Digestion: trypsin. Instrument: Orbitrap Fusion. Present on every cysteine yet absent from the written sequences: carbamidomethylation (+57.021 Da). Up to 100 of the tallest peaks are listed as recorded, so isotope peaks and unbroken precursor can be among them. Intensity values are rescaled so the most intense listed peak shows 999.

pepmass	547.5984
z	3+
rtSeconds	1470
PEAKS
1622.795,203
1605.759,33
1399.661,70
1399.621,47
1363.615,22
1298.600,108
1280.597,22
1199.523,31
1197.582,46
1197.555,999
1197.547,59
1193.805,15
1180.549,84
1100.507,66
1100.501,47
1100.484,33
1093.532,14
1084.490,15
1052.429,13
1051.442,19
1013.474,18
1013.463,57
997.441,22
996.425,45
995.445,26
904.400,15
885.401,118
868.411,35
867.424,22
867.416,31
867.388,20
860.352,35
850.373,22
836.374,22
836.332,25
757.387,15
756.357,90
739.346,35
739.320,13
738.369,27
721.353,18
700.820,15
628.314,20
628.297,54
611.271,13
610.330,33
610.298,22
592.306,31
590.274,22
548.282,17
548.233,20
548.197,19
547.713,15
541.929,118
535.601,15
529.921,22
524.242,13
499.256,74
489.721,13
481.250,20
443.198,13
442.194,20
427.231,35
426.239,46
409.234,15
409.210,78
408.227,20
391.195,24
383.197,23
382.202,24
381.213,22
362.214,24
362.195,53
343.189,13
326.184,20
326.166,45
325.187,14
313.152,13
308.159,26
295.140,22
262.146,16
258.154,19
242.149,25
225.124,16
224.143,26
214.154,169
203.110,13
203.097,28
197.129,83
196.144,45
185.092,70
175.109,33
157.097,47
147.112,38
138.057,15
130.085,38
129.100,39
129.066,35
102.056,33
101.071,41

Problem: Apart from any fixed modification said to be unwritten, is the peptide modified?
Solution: No, nothing to report.

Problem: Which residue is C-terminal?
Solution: Lysine [K].

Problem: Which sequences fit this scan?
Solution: QITTPSQEQEHSQK
Posterior probability: 99%
Lower-ranked matches: none in contention

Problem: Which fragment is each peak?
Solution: a2 (214.154), precursor-NH3+++ (541.929), y7 (885.401), y11 (1298.600), y6 (756.357), y4 (499.256), y12 (1399.661), y10 (1197.547), y8 (1013.463), y5 (628.297), y3 (362.195), y9 (1100.501), b4-H2O (426.239), b3-NH3 (326.166), y8-NH3 (996.425), a1 (101.071), y1-H2O (129.100), y1-NH3 (130.085), y1 (147.112), b8-NH3 (868.411), y6-NH3 (739.346), imm(E) (102.056), b6-H2O (610.330), b7-H2O (738.369), b2-H2O (224.143), y8-H2O (995.445), b2 (242.149), y11-H2O (1280.597), int(PSQ-H2O) (295.140), y5-H2O (610.298), b8-H2O (867.424), y10-H2O++ (590.274), int(PSQE) (442.194), y7-H2O (867.388), y4-H2O (481.250), b9 (1013.474), b2-NH3 (225.124), b3-H2O (325.187), b3 (343.189), int(PSQE) M+1 (443.198), y5-NH3 (611.271), int(PSQ) (313.152), b13-NH3++ (739.320)

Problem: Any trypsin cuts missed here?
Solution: None.

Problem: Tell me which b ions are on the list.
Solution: b2, b3 and b9.

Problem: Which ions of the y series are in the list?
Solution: y1, y3, y4, y5, y6, y7, y8, y9, y10, y11 and y12.